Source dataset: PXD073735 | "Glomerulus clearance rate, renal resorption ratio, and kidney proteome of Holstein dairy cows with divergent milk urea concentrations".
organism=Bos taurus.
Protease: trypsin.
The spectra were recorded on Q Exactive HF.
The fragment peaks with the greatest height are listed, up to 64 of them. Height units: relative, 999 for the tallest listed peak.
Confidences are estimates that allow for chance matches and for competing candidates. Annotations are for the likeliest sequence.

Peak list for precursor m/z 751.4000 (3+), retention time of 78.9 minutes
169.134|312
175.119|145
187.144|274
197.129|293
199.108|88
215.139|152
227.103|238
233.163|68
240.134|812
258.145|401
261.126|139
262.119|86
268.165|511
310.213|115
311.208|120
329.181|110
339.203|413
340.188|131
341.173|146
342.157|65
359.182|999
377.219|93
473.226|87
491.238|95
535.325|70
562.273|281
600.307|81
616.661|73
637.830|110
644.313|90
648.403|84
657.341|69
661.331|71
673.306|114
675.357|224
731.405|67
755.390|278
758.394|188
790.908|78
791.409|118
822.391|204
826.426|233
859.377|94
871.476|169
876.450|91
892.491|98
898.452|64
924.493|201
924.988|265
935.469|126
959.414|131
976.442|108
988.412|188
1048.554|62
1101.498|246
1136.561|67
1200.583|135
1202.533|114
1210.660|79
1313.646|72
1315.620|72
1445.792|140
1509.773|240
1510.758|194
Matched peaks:
m/z 240.134: b3-H2O
m/z 258.145: b3
m/z 268.165: internal PVA
m/z 310.213: internal PVL
m/z 339.203: internal PVAA
m/z 535.325: internal PVAAPV
m/z 657.341: y11²⁺
m/z 673.306: y5
m/z 755.390: y13²⁺
m/z 790.908: y14²⁺
m/z 791.409: y14²⁺+i
m/z 826.426: y15²⁺
m/z 859.377: y7
m/z 892.491: y17-CH4SO²⁺
m/z 924.493: y17²⁺
m/z 924.988: y17²⁺+i
m/z 988.412: y8
m/z 1101.498: y9
m/z 1136.561: y10-CH4SO
m/z 1200.583: y10
m/z 1313.646: y11
m/z 1509.773: y13
Sequences that fit:
1. GSLFPVAAPVLVIEADHNM[+15.9949]QK - 99%
Chemical formula: C101H162N26O30S
Calculated mass: 2251.1671 Da
Explained intensity: 43%
Backbone bonds with an ion: 11 of 20
From protein: Thymidine kinase 2, mitochondrial (TK2, A0AAA9S0E6)
Position in protein: 333-353
Order not fixed by the main ion series: G1-L3, P5-V6, P9-V10, A15-D16, H17-K21